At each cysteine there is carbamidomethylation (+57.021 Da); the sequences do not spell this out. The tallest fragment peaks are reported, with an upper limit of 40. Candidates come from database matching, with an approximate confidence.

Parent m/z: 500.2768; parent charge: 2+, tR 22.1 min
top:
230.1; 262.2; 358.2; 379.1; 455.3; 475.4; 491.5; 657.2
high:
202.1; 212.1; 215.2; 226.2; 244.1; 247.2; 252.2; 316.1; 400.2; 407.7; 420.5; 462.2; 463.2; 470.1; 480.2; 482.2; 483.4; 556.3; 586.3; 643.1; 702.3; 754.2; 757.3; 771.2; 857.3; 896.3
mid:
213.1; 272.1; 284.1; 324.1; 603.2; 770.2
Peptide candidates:
#1 AASLTTPNPK: 0.99
Modified residues: none | Elemental formula: C43H74N12O15 | Calculated mass: 998.5397 Da | Explained intensity: 36% | Cleavages seen: 7 of 9 | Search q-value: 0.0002 | Protein's organism: Bacillus subtilis | Residues whose order the peaks leave open: P9-K10
Fragment assignments:
- y6, 657.2
- b3, 230.1
- parent-18^2, 491.5
- y3, 358.2
- y4, 455.3
- y2, 244.1
- b3-18, 212.1
- y8, 857.3
- a3, 202.1
- y5, 556.3
- y2-18, 226.2

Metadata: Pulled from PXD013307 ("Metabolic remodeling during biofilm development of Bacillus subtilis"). The material is from Bacillus subtilis subsp. subtilis NCIB 3610 = ATCC 6051 = DSM 10. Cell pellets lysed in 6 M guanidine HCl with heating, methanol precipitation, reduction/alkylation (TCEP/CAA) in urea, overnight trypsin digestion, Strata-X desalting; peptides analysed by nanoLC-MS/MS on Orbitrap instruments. Experimental condition: strain: NCIB 3610; material: pellicle biofilm cells; time: 28 h. Cleavage enzyme: trypsin. Fragmentation = HCD. Fragment tolerance: 0.5 m/z.